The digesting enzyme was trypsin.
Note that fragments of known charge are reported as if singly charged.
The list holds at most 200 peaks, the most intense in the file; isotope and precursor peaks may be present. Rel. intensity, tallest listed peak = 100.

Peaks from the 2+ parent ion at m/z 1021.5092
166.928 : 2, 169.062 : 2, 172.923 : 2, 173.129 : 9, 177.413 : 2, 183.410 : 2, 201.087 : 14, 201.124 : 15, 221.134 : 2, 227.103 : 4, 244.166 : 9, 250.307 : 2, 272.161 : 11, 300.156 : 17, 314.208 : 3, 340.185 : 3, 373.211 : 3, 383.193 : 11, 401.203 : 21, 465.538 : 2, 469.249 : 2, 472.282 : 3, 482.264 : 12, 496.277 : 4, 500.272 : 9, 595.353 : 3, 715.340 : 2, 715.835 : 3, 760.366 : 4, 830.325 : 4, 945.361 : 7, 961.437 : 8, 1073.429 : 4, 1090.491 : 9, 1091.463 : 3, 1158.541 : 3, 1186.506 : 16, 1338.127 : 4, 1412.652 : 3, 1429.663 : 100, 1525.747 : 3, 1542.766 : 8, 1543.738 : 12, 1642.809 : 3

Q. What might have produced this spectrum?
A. TVAEVLPELESNC(+57.02)DQLPK
Est. probability: 99%

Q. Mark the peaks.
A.
- a2, 173.129
- internal-AE, 201.087
- b2, 201.124
- internal-PE, 227.103
- y2, 244.166
- b3, 272.161
- internal-VAE, 300.156
- internal-LPE, 340.185
- a4, 373.211
- b4-H2O, 383.193
- b4, 401.203
- b5-H2O, 482.264
- b5, 500.272
- b6-H2O, 595.353
- y12++, 715.340
- y12++ M+1, 715.835
- y6, 760.366
- y8, 961.437
- y9, 1090.491
- y12-NH3, 1412.652
- y12, 1429.663
- y13, 1542.766

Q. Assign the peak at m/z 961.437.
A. The peak at m/z 961.437 is y8: the last 8 residues (SNCDQLPK), charge 1+.

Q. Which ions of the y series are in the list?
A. y2, y6, y8, y9, y12 and y13.